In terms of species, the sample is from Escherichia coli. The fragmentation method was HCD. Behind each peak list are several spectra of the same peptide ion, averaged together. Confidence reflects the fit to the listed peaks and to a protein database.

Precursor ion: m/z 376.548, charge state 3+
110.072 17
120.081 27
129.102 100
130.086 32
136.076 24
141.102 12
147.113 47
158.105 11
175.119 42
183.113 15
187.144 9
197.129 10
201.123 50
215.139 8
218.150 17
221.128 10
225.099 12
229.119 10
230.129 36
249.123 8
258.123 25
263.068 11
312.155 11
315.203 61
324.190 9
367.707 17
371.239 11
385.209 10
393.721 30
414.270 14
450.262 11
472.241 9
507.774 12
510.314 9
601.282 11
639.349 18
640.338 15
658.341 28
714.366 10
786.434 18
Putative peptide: LDIKEDVPAK (prob. 0.99)
Chemical formula: C50H86N12O17 | Calculated monoisotopic mass: 1126.6234 Da | Cleavages seen: 8 of 9 | Species: Escherichia coli | Order not fixed by the main ion series: E5-D6
Assigned peaks: y1 (147.113) | y2 (218.150) | y3 (315.203) | y3^2 (158.105) | y4 (414.270) | y6 (658.341) | y7 (786.434) | y7^2 (393.721) | y8^2 (450.262) | y9^2 (507.774) | b2 (229.119) | b6 (714.366) | y1-H2O (129.102) | y1-NH3 (130.086) | y7-NH3^2 (385.209) | b3-H2O (324.190) | a2 (201.123) | internal-VP (197.129) | internal-DVP (312.155) | internal-KEDV (472.241)